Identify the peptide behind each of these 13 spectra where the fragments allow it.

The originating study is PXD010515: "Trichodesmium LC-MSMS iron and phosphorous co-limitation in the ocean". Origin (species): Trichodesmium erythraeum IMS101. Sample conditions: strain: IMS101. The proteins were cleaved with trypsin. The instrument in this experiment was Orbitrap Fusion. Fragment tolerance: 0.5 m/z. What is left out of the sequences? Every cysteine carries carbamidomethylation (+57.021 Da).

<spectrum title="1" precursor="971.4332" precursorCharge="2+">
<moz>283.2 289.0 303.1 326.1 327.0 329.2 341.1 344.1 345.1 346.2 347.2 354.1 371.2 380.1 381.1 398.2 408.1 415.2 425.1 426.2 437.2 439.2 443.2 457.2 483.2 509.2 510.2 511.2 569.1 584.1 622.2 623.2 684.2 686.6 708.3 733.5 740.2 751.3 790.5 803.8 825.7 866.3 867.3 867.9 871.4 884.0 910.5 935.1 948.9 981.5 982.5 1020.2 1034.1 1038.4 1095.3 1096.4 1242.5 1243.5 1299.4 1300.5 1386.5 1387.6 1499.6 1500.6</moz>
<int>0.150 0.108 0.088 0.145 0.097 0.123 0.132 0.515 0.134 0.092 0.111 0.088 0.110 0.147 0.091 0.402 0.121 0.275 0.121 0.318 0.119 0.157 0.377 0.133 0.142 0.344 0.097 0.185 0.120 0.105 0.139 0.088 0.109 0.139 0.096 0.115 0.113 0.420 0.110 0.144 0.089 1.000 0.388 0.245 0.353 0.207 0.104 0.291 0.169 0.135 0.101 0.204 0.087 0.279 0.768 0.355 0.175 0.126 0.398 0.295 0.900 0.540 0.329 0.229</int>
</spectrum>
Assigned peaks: [(289.0, "y2 +NR"), (346.2, "y3 +G"), (509.2, "y4 +Y"), (622.2, "y5 +L"), (751.3, "y6 +E"), (866.3, "y7 +D"), (981.5, "y8 +N[Deamidated]"), (1038.4, "y9 +G"), (1095.3, "y10 +G"), (1242.5, "y11 +F"), (1299.4, "y12 +G"), (1386.5, "y13 +S"), (1499.6, "y14 +I"), (344.1, "b4"), (443.2, "b5 +V"), (329.2, "y3-NH3"), (326.1, "b4-H2O"), (425.1, "b5-H2O"), (426.2, "b5-NH3"), (415.2, "a5"), (510.2, "y4 isotope"), (867.3, "y7 isotope"), (982.5, "y8 isotope"), (1096.4, "y10 isotope"), (1243.5, "y11 isotope"), (1300.5, "y12 isotope"), (1387.6, "y13 isotope"), (1500.6, "y14 isotope")]
Assignment: GGNDVISGFGGN[Deamidated]DELYGNR, probable
Error: +0.9 ppm; Measured neutral mass: 1940.852 Da

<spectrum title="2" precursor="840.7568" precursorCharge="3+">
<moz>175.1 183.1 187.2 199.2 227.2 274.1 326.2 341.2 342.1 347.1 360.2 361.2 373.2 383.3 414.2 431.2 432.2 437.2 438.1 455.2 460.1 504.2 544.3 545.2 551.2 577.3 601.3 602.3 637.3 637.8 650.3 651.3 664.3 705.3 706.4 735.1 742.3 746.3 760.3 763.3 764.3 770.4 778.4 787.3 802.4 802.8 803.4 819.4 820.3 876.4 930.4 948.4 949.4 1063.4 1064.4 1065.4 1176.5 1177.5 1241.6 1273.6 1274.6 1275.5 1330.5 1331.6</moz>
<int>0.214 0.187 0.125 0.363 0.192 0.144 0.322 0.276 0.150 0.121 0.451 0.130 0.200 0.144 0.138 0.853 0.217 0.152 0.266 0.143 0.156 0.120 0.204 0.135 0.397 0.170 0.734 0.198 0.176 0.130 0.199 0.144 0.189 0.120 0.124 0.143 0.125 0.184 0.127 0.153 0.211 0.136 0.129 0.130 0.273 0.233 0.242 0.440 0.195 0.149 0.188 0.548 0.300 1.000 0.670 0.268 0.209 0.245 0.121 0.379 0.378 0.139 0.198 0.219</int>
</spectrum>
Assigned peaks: [(175.1, "y1 +R"), (360.2, "y3 +GQ"), (431.2, "y4 +A"), (544.3, "y5 +I"), (601.3, "y6 +G"), (819.4, "y7 +W[Dioxidation]"), (948.4, "y8 +E"), (1063.4, "y9 +D"), (1176.5, "y10 +L"), (1273.6, "y11 +P"), (637.3, "y11++"), (1330.5, "y12 +G"), (227.2, "b2 +LI"), (341.2, "b3 +N"), (504.2, "b4 +Y"), (664.3, "b5 +C"), (876.4, "b7 +LV"), (414.2, "y4-NH3"), (802.4, "y7-NH3"), (930.4, "y8-H2O"), (760.3, "b6-NH3"), (199.2, "a2"), (361.2, "y3 isotope"), (432.2, "y4 isotope"), (602.3, "y6 isotope"), (820.3, "y7 isotope"), (949.4, "y8 isotope"), (1064.4, "y9 isotope"), (1274.6, "y11 isotope")]
Assignment: LINYCLVVGGTGPLDEW[Dioxidation]GIAGQR, probable
Error: +0.3 ppm; Measured neutral mass: 2519.249 Da

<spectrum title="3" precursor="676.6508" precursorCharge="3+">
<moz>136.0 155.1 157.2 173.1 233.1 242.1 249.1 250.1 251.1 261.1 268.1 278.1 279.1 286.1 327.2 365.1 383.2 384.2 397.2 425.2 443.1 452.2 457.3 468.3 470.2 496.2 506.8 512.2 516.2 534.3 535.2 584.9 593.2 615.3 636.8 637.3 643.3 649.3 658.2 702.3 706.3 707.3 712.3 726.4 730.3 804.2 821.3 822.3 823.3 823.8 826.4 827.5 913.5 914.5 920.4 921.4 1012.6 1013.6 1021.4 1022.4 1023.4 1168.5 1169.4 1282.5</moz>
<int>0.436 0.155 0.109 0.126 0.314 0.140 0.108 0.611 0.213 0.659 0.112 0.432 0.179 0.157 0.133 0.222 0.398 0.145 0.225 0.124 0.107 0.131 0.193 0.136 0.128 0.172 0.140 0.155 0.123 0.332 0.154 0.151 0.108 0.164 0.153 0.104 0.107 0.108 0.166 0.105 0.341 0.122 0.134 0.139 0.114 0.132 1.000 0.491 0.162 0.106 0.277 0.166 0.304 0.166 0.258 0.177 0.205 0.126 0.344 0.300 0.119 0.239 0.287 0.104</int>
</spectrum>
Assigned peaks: [(397.2, "y3 +SYK"), (534.3, "y4 +H"), (649.3, "y5 +D"), (706.3, "y6 +G"), (821.3, "y7 +N[Deamidated]"), (920.4, "y8 +V"), (1021.4, "y9 +T"), (1168.5, "y10 +F"), (584.9, "y10++"), (278.1, "b2 +NY"), (365.1, "b3 +S"), (516.2, "y4-H2O"), (615.3, "b6-NH3"), (730.3, "b7-NH3"), (250.1, "a2"), (136.0, "imm(Y)"), (535.2, "y4 isotope"), (707.3, "y6 isotope"), (822.3, "y7 isotope"), (921.4, "y8 isotope")]
Assignment: NYSPGLDLFTVN[Deamidated]GDHSYK, probable
Error: +1.6 ppm; Measured neutral mass: 2026.931 Da

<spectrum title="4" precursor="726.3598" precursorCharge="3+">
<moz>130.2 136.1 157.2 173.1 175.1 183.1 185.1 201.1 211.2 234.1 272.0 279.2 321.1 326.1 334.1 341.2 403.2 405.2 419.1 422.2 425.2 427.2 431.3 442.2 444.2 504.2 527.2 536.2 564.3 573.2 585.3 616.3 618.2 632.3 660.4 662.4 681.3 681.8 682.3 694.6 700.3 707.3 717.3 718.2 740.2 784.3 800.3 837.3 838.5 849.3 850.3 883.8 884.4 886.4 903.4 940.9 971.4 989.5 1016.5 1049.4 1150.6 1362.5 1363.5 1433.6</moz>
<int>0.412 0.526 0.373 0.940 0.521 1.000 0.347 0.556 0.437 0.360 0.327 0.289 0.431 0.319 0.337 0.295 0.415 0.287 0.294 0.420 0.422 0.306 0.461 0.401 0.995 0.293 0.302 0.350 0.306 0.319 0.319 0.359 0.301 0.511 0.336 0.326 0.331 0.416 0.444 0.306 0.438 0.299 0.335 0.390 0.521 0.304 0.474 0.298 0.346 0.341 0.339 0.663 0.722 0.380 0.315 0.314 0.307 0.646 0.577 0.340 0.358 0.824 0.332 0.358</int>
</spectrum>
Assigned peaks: [(234.1, "y2 +SK"), (321.1, "y3 +S"), (422.2, "y4 +T"), (1362.5, "y12"), (682.3, "y12++"), (1433.6, "y13 +A"), (717.3, "y13++"), (883.8, "y16++ +GYI"), (940.9, "y17++ +L"), (989.5, "y18++ +P"), (201.1, "b2 +SL"), (1049.4, "b10"), (740.2, "b14++"), (1016.5, "b19++"), (405.2, "y4-NH3"), (173.1, "a2"), (136.1, "imm(Y)"), (1363.5, "y12 isotope")]
Assignment: SLPLGYIAPDLSDDYITSSK with a sodium ion in place of a proton (+21.982 Da) (unlocalised), uncertain
Measured neutral mass: 2176.058 Da

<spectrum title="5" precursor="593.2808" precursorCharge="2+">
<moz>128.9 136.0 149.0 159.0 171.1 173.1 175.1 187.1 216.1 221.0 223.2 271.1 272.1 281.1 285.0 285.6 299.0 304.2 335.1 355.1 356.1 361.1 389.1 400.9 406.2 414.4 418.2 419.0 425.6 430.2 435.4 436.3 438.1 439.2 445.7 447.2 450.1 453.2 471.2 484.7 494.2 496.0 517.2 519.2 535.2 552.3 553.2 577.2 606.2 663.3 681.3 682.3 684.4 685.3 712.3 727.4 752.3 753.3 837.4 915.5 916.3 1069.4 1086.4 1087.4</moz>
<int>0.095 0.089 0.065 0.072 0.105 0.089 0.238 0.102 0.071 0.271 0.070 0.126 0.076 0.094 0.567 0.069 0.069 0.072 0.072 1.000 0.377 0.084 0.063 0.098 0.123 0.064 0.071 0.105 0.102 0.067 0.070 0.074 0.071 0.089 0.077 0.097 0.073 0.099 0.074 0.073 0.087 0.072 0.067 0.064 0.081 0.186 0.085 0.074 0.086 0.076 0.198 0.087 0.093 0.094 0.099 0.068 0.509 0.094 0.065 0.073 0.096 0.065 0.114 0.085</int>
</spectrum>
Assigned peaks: [(175.1, "y1 +R"), (453.2, "y3 +YD"), (552.3, "y4 +V"), (681.3, "y5 +E"), (752.3, "y6 +A"), (915.5, "y7 +Y"), (1086.4, "y9 +GN"), (271.1, "b3 +VGN"), (436.3, "y3-NH3"), (535.2, "y4-NH3"), (663.3, "y5-H2O"), (1069.4, "y9-NH3"), (406.2, "a4"), (606.2, "a6"), (136.0, "imm(Y)"), (553.2, "y4 isotope"), (682.3, "y5 isotope"), (753.3, "y6 isotope"), (1087.4, "y9 isotope")]
Assignment: VGNYAEVYDR, secure
Error: +0.7 ppm; Measured neutral mass: 1184.547 Da

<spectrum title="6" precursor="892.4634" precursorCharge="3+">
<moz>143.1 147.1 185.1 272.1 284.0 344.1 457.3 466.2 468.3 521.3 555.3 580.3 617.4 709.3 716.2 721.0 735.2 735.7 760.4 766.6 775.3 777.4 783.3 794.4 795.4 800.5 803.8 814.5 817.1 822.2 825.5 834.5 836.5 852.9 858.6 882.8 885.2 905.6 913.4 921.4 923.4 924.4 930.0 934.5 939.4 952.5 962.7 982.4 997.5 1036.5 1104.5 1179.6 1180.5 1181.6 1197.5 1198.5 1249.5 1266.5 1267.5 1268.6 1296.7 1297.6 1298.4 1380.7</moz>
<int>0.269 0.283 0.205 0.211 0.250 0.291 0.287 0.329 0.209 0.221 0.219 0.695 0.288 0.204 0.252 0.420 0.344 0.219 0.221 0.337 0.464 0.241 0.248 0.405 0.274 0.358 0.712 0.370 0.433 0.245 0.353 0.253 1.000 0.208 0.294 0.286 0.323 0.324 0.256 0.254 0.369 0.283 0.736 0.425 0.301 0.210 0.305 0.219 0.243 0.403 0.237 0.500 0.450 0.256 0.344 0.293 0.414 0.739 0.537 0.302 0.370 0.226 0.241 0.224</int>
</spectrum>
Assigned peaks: [(147.1, "y1 +K"), (466.2, "y4 +GYV"), (580.3, "y5 +N"), (794.4, "y7 +TI"), (923.4, "y8 +E"), (1036.5, "y9 +L"), (1266.5, "y11 +N[Deamidated]D"), (913.4, "y17++"), (284.0, "b3 +AVI"), (952.5, "b9"), (1197.5, "b12 +STG"), (1296.7, "b13 +V"), (777.4, "y7-NH3"), (617.4, "b6-H2O"), (934.5, "b9-H2O"), (143.1, "a2"), (1198.5, "b12 isotope"), (1267.5, "y11 isotope"), (1297.6, "b13 isotope")]
Assignment: AVILTHSETSTGVLN[Deamidated]DLETINGYVK, probable
Error: -0.7 ppm; Measured neutral mass: 2674.368 Da

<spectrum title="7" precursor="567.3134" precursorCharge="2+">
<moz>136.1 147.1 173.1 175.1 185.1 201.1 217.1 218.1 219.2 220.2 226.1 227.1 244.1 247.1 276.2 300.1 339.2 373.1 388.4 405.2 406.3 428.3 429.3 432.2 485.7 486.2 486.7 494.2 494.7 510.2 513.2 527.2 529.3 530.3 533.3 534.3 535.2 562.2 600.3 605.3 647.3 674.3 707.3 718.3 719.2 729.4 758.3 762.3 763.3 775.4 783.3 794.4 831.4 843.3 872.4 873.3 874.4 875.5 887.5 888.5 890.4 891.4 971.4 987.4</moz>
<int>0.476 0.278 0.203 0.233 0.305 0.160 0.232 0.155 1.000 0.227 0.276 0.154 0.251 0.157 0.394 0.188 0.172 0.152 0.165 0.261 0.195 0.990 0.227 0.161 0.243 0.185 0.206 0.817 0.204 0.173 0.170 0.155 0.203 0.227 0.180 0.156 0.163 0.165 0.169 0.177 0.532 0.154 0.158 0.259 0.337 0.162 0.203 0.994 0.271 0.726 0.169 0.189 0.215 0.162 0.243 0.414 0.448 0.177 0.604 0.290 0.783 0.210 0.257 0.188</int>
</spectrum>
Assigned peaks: [(147.1, "y1 +K"), (428.3, "y4 +PLA"), (529.3, "y5 +T"), (600.3, "y6 +A"), (729.4, "y7 +E"), (887.5, "y9 +SA"), (494.2, "y10++ +V"), (247.1, "b2 +FV"), (405.2, "b4 +SA"), (605.3, "b6 +EA"), (987.4, "b10"), (201.1, "y2-NH3"), (219.2, "a2"), (429.3, "y4 isotope"), (888.5, "y9 isotope")]
Assignment: FVSAEATPLAK, secure
Error: -0.5 ppm; Measured neutral mass: 1132.612 Da

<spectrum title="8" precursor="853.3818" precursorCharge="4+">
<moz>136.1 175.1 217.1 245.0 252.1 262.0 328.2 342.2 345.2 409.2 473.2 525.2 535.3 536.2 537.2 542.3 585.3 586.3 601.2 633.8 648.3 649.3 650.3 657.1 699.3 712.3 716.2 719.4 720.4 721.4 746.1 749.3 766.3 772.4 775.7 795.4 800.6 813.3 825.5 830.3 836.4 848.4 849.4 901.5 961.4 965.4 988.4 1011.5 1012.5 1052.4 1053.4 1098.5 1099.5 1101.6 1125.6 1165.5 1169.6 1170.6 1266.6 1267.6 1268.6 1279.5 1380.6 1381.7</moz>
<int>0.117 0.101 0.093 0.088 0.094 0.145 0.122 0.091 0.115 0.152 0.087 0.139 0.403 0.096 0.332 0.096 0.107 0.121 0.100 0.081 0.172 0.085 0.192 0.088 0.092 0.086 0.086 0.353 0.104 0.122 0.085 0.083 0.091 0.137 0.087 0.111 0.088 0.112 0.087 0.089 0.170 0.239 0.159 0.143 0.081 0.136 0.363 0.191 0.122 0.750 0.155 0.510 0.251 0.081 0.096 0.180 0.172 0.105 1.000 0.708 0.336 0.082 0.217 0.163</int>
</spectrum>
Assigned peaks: [(175.1, "y1 +R"), (535.3, "y5"), (648.3, "y6 +L"), (719.4, "y7 +A"), (848.4, "y8 +E"), (1011.5, "y9 +Y"), (1098.5, "y10 +S"), (1169.6, "y11 +A"), (585.3, "y11++"), (1266.6, "y12 +P"), (633.8, "y12++"), (1380.6, "y13 +N"), (961.4, "b8"), (409.2, "b3 or b6++"), (830.3, "b14++ or y8-H2O"), (136.1, "imm(Y)"), (536.2, "y5 isotope"), (649.3, "y6 isotope"), (720.4, "y7 isotope"), (849.4, "y8 isotope"), (1012.5, "y9 isotope"), (1099.5, "y10 isotope"), (1170.6, "y11 isotope"), (1267.6, "y12 isotope"), (1381.7, "y13 isotope")]
Assignment: MNM[Dioxidation]FNM[Oxidation]GSYHALVDYAHNPASYEALGGFVR, outside chance / M[Dioxidation]NMFNM[Oxidation]GSYHALVDYAHNPASYEALGGFVR, outside chance
Too few site-determining ions to place the modification firmly.
Measured neutral mass: 3409.498 Da

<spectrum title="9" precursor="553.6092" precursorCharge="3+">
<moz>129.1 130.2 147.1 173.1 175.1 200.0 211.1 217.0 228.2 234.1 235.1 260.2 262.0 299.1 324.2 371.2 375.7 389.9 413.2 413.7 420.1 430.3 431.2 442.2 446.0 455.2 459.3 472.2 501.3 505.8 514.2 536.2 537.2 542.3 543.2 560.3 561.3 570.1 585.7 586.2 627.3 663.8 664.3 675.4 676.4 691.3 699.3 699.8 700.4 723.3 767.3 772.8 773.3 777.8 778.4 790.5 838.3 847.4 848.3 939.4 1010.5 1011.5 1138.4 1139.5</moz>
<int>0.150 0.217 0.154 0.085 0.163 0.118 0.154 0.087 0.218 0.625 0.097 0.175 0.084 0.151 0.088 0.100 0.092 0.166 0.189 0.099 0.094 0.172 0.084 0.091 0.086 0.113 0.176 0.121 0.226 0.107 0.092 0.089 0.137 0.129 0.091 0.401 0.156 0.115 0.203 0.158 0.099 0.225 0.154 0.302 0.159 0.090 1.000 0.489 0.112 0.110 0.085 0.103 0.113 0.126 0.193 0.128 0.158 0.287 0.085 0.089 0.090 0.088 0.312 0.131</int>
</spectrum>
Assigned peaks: [(147.1, "y1 +K"), (260.2, "y2 +I"), (459.3, "y4 +AQ"), (560.3, "y5 +T"), (675.4, "y6 +D"), (790.5, "y7 +N[Deamidated]"), (847.4, "y8 +G"), (537.2, "y10++ +PE"), (585.7, "y11++ +P"), (663.8, "y12++ +R"), (699.3, "y13++ +A"), (772.8, "y14++ +F"), (262.0, "b2 +NF"), (129.1, "y1-H2O"), (371.2, "y3-NH3"), (442.2, "y4-NH3"), (542.3, "y5-H2O"), (472.2, "b4-NH3"), (627.3, "b12-H2O++"), (234.1, "a2"), (561.3, "y5 isotope"), (676.4, "y6 isotope"), (848.3, "y8 isotope")]
Assignment: NFARPPEGN[Deamidated]DTAQIK, probable
Error: -0.1 ppm; Measured neutral mass: 1657.806 Da

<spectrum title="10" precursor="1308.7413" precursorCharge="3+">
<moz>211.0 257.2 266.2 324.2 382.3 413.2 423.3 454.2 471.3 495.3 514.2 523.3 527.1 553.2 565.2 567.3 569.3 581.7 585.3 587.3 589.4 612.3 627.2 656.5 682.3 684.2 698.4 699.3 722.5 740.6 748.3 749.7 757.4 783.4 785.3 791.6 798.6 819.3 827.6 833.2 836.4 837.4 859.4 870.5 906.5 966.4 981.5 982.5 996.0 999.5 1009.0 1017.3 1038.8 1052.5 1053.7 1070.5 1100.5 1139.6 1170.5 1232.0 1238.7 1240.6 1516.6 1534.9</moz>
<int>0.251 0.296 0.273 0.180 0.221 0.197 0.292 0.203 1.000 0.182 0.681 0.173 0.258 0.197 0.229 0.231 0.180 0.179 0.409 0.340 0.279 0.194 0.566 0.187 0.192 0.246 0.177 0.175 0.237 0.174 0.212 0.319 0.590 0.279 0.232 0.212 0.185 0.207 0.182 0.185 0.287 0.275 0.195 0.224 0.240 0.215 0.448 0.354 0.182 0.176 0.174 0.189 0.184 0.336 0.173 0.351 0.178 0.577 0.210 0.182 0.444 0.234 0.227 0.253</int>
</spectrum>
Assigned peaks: [(514.2, "y4"), (627.2, "y5 +L"), (981.5, "y9"), (1052.5, "y10 +A"), (1139.6, "y11 +S"), (1238.7, "y12 +V"), (859.4, "b16++"), (906.5, "y8-H2O"), (589.4, "b6-H2O"), (982.5, "y9 isotope"), (1053.7, "y10 isotope")]
Assignment: AIPLLVDLLAQEKEPSILDGIQQSLVSAGPTVLPELR at M+1, probable
Measured neutral mass: 3923.202 Da (M+1 peak)

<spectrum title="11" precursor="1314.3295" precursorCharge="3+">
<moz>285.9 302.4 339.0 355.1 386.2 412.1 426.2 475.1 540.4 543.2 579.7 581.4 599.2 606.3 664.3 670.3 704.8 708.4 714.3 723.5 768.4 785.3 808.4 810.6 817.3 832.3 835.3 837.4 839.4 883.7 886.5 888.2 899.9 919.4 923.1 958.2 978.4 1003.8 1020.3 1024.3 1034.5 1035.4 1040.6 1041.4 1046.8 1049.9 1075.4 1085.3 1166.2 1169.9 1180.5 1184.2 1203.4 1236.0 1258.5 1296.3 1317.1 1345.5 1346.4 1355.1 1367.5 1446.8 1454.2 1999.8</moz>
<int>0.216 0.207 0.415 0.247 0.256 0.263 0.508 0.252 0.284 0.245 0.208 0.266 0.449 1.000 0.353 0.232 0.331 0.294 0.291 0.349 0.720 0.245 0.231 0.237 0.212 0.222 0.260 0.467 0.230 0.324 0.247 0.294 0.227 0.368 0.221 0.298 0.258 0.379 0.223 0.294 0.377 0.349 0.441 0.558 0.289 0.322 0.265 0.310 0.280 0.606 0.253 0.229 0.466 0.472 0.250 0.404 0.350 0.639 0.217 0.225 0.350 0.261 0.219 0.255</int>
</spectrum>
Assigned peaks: [(606.3, "y5"), (919.4, "y8 +PDT"), (1034.5, "y9 +D"), (1345.5, "y12 +PTI"), (837.4, "y15++ +SQL"), (1024.3, "y18++ +LYP"), (1003.8, "b19++"), (1085.3, "b20++ +Y"), (1454.2, "b27++"), (1346.4, "y12 isotope")]
Assignment: VNSVTLPSQGPNWPLDTSLYPSQLPTIDPDTPQYAK at M+1, uncertain
Measured neutral mass: 3939.967 Da (M+1 peak)

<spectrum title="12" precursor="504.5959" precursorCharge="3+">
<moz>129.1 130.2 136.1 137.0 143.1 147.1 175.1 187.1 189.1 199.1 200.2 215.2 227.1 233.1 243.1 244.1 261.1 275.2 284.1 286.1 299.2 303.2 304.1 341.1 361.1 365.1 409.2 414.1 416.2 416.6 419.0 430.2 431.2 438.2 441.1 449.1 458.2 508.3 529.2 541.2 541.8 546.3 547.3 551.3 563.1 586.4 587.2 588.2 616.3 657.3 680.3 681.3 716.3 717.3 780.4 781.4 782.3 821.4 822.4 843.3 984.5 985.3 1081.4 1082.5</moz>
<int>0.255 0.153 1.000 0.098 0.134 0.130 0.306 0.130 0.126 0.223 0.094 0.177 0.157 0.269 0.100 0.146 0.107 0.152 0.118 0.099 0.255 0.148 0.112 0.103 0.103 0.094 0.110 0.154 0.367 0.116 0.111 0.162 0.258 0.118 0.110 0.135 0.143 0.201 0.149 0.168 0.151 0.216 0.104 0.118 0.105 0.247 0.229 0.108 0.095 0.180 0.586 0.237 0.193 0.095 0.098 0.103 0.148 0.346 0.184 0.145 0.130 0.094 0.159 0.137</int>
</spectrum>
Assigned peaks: [(147.1, "y1 +K"), (275.2, "y2 +K"), (431.2, "y4 +GV"), (546.3, "y5 +N[Deamidated]"), (821.4, "y7 +FQ"), (984.5, "y8 +Y"), (189.1, "b2 +ST"), (529.2, "y5-NH3"), (657.3, "y6-NH3"), (284.1, "b3-H2O"), (541.2, "y9++ or b9++"), (1081.4, "b9 or y9"), (136.1, "imm(Y)"), (547.3, "y5 isotope"), (822.4, "y7 isotope"), (985.3, "y8 isotope")]
Assignment: STLEPYFQN[Deamidated]GVKK, probable
Error: -0.6 ppm; Measured neutral mass: 1510.766 Da

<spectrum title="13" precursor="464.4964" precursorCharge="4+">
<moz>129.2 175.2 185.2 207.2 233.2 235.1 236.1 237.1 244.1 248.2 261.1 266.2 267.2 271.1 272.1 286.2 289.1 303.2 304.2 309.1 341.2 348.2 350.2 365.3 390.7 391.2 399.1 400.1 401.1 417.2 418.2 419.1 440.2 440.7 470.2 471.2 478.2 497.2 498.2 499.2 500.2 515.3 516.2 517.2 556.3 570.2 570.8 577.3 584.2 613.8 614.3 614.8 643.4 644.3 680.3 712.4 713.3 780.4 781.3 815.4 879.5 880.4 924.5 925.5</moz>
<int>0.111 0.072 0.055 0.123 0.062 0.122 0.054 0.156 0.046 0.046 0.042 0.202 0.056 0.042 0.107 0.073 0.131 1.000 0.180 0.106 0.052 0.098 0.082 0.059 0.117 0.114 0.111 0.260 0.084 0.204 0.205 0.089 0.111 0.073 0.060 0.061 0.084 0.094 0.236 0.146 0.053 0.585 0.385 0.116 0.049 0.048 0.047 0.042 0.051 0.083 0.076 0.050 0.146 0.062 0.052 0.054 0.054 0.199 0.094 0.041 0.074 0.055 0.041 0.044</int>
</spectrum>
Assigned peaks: [(175.2, "y1 +R"), (303.2, "y2 +Q"), (418.2, "y3 +N[Deamidated]"), (515.3, "y4 +P"), (643.4, "y5 +K"), (780.4, "y6 +H"), (390.7, "y6++"), (879.5, "y7 +V"), (440.2, "y7++"), (613.8, "y10++ +SFI"), (289.1, "b2 +QC"), (417.2, "b3 +Q"), (286.2, "y2-NH3"), (271.1, "b2-H2O"), (272.1, "b2-NH3"), (399.1, "b3-H2O"), (261.1, "a2"), (400.1, "b3-NH3 or y3-H2O"), (497.2, "y4-H2O or y8++"), (498.2, "b4-H2O or y4-NH3"), (644.3, "y5 isotope"), (781.3, "y6 isotope")]
Assignment: QCQVLSFIVHKPN[Deamidated]QR, probable
Error: -0.3 ppm; Measured neutral mass: 1853.956 Da